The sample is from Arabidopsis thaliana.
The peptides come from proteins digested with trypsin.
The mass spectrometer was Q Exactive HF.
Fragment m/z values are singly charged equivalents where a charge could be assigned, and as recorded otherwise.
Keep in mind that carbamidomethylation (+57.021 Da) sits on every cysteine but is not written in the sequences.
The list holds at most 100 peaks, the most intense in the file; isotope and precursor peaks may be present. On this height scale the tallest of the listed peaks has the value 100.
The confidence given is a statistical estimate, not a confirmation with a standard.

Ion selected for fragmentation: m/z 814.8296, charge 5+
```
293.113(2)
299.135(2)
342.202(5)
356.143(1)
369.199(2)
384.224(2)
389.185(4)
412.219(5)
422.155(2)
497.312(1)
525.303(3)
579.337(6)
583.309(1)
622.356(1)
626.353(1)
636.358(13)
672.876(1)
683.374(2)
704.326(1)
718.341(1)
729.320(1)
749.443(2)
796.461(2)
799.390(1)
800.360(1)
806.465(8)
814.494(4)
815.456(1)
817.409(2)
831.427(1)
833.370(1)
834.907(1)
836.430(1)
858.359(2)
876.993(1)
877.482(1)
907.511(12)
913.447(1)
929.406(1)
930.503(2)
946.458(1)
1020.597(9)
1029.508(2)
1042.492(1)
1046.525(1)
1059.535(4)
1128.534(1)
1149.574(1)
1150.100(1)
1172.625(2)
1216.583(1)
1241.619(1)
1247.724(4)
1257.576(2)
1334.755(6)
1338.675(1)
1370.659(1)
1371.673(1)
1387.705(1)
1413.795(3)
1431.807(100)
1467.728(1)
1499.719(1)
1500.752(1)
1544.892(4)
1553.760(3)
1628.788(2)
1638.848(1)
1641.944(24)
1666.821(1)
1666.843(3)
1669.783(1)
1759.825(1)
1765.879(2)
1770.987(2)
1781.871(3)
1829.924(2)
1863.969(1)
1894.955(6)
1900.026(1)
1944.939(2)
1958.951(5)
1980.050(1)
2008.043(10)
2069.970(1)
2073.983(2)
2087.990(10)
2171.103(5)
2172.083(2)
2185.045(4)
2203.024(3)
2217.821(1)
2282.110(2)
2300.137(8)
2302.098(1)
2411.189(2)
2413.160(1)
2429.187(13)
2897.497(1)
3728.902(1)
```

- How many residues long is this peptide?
  The peptide is 39 residues long.

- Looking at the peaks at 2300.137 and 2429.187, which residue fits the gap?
  The spacing comes out at 129.050. That corresponds to glutamate (E), residue mass 129.043.

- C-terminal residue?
  Arginine [R].

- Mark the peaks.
  369.199 -> y3 +HGR; 579.337 -> y5 +PI; 636.358 -> y6 +G; 749.443 -> y7 +I; 806.465 -> y8 +G; 907.511 -> y9 +T; 1020.597 -> y10 +I; 1247.724 -> y13 +GGI; 1334.755 -> y14 +S; 1431.807 -> y15 +P; 1544.892 -> y16 +L; 1641.944 -> y17 +P; 1770.987 -> y18 +E; 1900.026 -> y19 +E; 3728.902 -> y36; 342.202 -> b3 +LLD; 583.309 -> b6 +PGS; 817.409 -> b8 +SF; 1059.535 -> b10 +LE; 1172.625 -> b11 +L; 1387.705 -> b13 +SQ; 1894.955 -> b18; 2008.043 -> b19 +L; 2171.103 -> b20 +Y; 2300.137 -> b21 +E; 2429.187 -> b22 +E; 1413.795 -> y15-18; 876.993 -> y18-18(2+); 877.482 -> y18-17(2+); 2411.189 -> b22-18; 1980.050 -> a19; 293.113 -> internal YE; 299.135 -> internal PSGG; 356.143 -> internal EEP; 412.219 -> internal PSGGI; 422.155 -> internal YEE; 525.303 -> internal PSGGII

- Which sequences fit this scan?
  LLDPGSSFLELSQLAGHELYEEPLPSGGIITGIGPIHGR, 99%

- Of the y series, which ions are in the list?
  y3, y5, y6, y7, y8, y9, y10, y13, y14, y15, y16, y17, y18, y19 and y36.